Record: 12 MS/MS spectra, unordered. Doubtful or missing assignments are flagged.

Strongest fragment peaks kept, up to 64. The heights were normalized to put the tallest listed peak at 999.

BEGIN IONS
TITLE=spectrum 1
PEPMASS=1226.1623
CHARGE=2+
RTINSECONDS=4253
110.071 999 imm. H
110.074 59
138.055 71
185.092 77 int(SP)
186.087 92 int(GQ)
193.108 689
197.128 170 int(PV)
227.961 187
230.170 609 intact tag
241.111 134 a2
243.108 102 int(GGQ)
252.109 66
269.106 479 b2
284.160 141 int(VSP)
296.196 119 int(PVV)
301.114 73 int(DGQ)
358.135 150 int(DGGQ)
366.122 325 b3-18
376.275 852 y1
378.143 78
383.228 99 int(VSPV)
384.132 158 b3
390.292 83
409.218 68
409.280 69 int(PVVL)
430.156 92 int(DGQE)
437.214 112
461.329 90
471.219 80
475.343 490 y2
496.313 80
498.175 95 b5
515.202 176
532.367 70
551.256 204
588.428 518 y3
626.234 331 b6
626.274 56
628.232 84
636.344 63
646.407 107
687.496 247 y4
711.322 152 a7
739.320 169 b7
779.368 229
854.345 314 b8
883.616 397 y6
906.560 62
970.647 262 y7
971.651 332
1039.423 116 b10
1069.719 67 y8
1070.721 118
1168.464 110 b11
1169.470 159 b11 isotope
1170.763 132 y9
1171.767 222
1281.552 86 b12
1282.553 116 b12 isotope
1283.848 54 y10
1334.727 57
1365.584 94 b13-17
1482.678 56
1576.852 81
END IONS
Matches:
1. HMDGGQIDGQEITVSPVVLVK(+229.16): 99%

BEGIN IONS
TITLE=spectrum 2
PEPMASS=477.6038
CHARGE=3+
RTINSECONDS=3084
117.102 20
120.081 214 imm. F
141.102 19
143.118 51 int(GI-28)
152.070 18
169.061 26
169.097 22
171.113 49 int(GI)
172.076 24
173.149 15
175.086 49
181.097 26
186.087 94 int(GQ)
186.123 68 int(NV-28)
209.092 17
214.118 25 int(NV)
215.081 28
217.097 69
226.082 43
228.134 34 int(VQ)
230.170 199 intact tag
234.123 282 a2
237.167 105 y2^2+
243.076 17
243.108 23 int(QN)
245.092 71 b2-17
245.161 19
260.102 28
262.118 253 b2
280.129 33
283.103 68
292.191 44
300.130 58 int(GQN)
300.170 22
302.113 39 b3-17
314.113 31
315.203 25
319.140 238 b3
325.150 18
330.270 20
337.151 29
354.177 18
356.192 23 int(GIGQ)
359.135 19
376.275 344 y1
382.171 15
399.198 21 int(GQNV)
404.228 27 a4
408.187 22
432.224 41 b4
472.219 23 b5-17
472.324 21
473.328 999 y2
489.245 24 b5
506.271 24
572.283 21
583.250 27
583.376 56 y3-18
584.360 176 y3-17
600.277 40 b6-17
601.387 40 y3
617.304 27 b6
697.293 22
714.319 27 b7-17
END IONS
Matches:
1. NFGIGQNVQPK(+229.16): 99%

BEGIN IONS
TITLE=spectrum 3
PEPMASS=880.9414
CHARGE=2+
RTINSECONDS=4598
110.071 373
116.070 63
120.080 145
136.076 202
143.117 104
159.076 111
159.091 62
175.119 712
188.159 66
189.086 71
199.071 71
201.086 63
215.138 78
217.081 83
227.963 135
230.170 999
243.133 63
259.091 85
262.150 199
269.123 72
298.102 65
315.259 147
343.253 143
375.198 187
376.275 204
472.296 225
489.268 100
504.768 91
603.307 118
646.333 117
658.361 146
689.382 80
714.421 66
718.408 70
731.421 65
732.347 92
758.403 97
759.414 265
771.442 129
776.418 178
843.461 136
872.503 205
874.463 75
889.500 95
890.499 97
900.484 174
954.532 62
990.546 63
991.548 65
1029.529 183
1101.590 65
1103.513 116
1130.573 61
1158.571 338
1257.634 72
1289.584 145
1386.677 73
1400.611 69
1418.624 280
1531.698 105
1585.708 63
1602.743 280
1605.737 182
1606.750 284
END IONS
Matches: unidentified

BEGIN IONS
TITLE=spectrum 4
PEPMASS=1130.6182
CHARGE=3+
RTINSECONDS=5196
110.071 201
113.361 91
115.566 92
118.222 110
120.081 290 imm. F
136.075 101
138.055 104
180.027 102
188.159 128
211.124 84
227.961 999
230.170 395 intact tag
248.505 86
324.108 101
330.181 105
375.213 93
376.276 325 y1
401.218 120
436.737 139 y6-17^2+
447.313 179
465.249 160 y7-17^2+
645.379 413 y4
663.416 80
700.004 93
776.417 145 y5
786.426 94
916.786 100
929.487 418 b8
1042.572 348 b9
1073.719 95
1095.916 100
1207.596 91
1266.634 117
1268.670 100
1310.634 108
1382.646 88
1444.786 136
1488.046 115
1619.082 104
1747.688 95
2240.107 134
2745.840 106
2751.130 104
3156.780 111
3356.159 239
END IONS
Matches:
1. (+229.16)-LTGGNEAGIFVTAVQP(+15.99)GSPASLQGLMPGDK(+229.16) isolated at M+3: 55%

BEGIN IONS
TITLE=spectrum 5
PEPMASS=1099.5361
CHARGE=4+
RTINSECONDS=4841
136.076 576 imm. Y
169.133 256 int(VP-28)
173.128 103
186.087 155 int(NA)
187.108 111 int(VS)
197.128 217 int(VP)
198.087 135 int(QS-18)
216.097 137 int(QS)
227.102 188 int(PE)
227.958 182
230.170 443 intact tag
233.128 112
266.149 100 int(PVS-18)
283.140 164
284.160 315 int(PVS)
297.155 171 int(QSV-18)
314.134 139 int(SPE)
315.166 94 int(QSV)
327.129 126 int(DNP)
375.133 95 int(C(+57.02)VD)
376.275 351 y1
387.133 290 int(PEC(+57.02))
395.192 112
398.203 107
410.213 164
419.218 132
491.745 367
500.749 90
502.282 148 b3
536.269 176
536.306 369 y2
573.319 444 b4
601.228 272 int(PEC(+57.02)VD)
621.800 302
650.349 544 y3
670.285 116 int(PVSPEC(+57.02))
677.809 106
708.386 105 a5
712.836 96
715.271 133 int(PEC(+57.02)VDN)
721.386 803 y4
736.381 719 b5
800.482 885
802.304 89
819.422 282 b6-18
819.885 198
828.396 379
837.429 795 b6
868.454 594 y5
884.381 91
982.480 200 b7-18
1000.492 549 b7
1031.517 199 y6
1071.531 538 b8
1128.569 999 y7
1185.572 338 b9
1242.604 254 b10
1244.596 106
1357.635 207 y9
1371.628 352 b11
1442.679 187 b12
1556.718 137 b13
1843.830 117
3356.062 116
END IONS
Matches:
1. (+229.16)-ASNAYTYANGEANVSIQSVVPVSPEC(+57.02)VDNPYFANC(+57.02)K(+229.16) isolated at M+1: 98%

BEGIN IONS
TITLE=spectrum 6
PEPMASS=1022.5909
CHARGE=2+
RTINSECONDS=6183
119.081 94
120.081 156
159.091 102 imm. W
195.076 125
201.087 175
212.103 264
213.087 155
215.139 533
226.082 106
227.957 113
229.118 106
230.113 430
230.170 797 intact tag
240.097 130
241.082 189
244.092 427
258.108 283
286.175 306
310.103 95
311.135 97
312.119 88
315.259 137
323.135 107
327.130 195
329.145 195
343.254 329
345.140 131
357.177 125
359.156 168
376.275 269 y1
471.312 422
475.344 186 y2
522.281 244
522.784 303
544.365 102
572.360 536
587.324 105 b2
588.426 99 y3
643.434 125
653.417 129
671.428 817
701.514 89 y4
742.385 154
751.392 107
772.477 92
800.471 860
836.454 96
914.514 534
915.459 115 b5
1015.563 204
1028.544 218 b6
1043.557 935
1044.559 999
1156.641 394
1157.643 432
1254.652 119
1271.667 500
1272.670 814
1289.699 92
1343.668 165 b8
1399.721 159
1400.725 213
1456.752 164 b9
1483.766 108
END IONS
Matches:
1. (+229.16)-EK(+100.02)AQELWELIVK(+229.16): 35%

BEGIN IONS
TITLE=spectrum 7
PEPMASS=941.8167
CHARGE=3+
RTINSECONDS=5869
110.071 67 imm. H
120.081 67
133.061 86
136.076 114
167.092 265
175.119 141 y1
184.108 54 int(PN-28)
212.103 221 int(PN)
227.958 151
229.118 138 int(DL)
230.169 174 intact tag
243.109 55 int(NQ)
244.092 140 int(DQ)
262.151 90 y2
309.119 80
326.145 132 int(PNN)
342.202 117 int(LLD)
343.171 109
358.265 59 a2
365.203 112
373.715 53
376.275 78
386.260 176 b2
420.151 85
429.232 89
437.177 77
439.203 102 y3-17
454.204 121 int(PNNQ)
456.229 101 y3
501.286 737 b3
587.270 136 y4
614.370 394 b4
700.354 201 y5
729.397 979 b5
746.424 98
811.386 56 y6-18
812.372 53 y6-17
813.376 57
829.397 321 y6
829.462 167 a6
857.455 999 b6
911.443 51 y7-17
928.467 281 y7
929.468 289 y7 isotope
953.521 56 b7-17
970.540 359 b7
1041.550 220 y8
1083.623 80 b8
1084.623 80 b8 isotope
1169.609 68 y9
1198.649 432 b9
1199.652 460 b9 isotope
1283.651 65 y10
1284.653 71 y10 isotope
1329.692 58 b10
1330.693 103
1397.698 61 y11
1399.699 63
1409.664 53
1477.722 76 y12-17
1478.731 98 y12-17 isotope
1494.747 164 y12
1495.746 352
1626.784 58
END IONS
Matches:
1. (+229.16)-GVDLDQLLDMPNNQLVELMH(+57.02)SR: 75%

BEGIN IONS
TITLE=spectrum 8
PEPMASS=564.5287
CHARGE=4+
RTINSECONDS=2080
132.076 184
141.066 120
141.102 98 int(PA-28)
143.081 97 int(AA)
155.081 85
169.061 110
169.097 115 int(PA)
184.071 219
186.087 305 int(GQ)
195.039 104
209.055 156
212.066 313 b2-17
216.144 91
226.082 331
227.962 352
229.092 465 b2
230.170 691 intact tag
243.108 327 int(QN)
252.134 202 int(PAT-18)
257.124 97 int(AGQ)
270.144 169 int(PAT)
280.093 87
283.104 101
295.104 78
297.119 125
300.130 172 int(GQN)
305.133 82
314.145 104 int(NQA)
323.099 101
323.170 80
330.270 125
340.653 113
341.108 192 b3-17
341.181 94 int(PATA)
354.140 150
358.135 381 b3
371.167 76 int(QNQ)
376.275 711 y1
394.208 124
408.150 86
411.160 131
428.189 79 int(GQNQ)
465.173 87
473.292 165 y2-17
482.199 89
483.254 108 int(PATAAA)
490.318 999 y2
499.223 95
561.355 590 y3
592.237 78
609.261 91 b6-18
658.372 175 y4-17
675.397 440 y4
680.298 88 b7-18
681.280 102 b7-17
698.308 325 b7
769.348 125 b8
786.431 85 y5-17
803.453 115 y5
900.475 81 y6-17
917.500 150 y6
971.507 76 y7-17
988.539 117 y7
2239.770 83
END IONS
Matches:
1. NNEPATAAAGQNQANQNANK(+229.16): 99%

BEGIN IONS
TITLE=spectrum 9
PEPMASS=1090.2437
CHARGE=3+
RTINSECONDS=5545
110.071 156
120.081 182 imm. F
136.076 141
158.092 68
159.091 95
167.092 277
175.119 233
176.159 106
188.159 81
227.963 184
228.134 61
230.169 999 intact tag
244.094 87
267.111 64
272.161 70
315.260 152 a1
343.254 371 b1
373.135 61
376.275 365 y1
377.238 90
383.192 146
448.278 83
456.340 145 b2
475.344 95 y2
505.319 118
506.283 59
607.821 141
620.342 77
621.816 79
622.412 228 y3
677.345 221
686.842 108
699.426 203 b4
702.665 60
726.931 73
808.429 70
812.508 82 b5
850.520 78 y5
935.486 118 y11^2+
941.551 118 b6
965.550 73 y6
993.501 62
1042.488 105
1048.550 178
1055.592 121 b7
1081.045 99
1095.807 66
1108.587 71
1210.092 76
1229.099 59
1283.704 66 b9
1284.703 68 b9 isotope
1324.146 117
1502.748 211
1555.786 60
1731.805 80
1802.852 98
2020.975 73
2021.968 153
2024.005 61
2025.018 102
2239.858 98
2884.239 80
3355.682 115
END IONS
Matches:
1. (+229.16)-ILNELENIDDEC(+57.02)EEK(+229.16)DIDFVK(+229.16) isolated at M+1: 90%

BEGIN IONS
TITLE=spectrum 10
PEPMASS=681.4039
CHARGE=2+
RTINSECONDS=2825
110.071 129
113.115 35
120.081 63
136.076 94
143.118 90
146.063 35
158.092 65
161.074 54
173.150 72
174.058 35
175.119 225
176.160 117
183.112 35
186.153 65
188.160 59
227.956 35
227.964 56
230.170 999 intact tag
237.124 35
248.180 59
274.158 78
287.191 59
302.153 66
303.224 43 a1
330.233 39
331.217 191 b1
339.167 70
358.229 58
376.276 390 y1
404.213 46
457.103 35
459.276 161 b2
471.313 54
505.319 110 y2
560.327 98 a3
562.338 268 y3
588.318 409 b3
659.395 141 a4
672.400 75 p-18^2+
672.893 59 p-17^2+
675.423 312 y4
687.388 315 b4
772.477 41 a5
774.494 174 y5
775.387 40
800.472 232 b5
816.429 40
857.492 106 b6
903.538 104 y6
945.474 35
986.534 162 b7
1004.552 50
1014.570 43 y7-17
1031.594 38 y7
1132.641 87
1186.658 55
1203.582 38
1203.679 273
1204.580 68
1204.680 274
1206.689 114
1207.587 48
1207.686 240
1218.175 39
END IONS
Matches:
1. (+229.16)-TQQ(+0.98)VLGEK(+229.16): 99%

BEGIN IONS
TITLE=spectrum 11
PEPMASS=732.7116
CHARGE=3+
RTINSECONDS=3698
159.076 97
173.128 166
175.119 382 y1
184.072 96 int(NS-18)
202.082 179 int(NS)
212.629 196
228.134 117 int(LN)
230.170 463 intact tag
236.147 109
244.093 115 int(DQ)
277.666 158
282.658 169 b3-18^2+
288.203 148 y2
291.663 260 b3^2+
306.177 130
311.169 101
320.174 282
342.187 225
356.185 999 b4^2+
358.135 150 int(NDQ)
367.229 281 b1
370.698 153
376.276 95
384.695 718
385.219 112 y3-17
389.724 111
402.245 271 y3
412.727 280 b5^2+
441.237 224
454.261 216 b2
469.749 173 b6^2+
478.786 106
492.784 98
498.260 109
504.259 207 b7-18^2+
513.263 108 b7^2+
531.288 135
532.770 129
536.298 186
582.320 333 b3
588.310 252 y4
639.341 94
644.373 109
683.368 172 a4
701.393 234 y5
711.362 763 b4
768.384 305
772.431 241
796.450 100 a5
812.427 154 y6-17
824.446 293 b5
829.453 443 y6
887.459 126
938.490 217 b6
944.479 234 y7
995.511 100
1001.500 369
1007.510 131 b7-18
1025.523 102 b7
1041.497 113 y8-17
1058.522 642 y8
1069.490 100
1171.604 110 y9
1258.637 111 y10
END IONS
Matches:
1. (+229.16)-HSQELNSINDQLE(+57.02)NLR: 70%

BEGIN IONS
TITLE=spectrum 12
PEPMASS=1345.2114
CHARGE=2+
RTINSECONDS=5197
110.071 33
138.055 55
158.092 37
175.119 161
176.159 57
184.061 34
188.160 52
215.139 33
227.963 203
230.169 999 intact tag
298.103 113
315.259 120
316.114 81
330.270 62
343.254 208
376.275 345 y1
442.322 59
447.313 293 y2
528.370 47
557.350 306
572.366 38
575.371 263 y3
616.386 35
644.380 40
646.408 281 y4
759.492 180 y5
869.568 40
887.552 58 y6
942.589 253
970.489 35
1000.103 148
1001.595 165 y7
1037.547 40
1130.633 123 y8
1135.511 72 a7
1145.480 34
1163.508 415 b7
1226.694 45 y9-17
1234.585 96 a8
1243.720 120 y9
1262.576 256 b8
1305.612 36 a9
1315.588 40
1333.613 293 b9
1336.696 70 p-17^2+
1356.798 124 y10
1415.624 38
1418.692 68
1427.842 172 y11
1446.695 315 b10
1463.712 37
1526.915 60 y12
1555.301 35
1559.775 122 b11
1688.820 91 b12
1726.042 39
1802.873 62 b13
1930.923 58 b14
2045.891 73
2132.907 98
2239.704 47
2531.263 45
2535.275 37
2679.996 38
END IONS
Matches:
1. (+229.16)-TNMEDDK(+100.02)VALLENQLAQAK(+229.16): 90%

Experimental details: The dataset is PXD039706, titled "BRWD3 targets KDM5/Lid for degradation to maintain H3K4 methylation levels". The sample comes from Drosophila melanogaster. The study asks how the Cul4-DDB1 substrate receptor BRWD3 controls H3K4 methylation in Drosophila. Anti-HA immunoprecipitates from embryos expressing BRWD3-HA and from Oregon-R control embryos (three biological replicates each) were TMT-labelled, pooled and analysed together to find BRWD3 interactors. Enzyme used for proteolysis: trypsin. Instrument: Orbitrap Fusion (fragmentation by HCD).